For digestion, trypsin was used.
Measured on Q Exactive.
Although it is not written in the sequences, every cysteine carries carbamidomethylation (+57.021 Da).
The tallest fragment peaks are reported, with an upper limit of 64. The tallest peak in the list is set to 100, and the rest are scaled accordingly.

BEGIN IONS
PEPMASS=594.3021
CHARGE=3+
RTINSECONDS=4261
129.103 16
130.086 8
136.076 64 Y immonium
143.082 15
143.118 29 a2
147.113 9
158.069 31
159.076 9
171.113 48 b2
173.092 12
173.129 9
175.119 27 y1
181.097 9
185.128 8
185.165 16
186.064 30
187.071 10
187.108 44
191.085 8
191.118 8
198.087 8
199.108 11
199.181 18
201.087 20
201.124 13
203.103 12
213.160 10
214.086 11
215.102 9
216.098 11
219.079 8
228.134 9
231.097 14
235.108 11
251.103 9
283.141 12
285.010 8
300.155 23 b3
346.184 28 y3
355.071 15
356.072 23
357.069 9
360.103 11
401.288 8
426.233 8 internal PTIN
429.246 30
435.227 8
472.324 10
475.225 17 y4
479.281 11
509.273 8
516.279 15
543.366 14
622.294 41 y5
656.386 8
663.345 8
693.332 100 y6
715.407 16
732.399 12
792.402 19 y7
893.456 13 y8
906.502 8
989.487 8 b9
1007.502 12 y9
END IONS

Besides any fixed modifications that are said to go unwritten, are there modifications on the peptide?
No modification to report.

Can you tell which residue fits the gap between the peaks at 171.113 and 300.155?
Here the gap is 129.042, a match for glutamate (E) with its residue mass of 129.043.

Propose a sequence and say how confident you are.
VAEYPTINTVAFEGNR
Confidence: 99%
Next best: none found

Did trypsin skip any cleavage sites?
None.